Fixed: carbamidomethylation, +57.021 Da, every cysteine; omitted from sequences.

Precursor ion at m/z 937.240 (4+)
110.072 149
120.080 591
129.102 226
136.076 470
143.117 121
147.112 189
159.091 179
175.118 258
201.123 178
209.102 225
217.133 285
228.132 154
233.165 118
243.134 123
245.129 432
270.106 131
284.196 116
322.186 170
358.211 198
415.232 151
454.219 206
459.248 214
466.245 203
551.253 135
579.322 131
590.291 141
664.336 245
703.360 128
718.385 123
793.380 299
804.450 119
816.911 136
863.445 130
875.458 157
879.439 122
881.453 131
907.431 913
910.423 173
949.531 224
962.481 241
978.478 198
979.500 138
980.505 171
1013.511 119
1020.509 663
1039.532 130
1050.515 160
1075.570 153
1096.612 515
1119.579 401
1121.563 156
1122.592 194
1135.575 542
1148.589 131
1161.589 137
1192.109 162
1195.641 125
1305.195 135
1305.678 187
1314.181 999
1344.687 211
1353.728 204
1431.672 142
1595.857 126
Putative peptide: not identified

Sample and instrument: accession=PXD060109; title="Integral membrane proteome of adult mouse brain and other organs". This sample is of Mus musculus origin. Proteolysis was carried out with trypsin.